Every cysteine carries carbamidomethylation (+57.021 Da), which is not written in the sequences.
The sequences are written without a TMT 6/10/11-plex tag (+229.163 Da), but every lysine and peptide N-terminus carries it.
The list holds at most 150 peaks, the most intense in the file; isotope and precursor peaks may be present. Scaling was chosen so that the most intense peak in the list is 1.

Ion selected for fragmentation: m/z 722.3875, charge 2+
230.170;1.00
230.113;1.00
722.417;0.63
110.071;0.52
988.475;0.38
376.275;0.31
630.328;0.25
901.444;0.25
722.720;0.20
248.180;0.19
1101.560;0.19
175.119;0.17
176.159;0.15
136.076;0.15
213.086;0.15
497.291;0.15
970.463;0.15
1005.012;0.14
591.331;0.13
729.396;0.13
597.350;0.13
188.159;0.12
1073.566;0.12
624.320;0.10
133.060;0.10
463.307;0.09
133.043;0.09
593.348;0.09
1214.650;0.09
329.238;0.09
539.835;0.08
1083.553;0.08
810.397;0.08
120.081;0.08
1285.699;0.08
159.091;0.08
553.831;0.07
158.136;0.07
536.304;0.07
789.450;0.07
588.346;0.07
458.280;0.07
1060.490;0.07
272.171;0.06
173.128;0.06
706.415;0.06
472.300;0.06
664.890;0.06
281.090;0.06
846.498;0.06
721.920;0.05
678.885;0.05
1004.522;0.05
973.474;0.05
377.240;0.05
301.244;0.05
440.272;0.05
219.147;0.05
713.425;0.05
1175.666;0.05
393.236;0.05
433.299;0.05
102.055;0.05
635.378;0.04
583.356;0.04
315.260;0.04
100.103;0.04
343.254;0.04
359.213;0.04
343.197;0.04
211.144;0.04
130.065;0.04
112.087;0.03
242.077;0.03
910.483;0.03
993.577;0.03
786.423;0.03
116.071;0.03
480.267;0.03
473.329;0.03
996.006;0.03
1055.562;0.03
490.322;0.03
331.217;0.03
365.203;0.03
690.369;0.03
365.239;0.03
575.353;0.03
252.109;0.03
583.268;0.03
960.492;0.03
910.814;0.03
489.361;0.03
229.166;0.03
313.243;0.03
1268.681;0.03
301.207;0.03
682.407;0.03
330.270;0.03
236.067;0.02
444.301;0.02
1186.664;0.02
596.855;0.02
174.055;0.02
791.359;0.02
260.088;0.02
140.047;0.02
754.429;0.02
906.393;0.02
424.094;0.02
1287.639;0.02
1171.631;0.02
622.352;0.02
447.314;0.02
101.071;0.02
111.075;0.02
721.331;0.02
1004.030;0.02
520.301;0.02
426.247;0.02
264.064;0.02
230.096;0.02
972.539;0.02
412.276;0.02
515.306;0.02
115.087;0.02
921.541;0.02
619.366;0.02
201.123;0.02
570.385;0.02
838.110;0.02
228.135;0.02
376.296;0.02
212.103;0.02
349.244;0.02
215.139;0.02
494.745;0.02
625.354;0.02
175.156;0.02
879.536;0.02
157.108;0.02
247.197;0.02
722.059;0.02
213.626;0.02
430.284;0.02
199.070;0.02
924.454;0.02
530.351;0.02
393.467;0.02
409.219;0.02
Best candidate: VEGDVGDSIIPN - 90%
Mods: only the fixed ones; Monoisotopic mass: 1442.7456 Da; Precursor error: +10.3 ppm; Explained intensity: 39%; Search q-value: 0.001; Termini: one end was not made by the enzyme
Fragment annotation:
* 133.060 = y(1) +N
* 230.113 = y(2) +P
* 343.197 = y(3) +I
* 329.238 = b(1) +V
* 458.280 = b(2) +E
* 515.306 = b(3) +G
* 630.328 = b(4) +D
* 729.396 = b(5) +V
* 786.423 = b(6) +G
* 901.444 = b(7) +D
* 988.475 = b(8) +S
* 1101.560 = b(9) +I
* 1214.650 = b(10) +I
* 212.103 = y(2)-18
* 213.086 = y(2)-17
* 440.272 = b(2)-18
* 497.291 = b(3)-18
* 970.463 = b(8)-18
* 1083.553 = b(9)-18
* 301.244 = a(1)
* 430.284 = a(2)
* 1073.566 = a(9)
* 242.077 = GDS-18 internal
* 260.088 = GDS internal
* 102.055 = immonium E
* 230.170 = whole tag

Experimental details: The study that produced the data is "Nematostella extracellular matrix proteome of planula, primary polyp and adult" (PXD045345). The sample derives from Nematostella vectensis. The sample: material: decellularized mesoglea (extracellular matrix). Cleavage enzyme: trypsin. The experiment used Q Exactive as its mass spectrometer.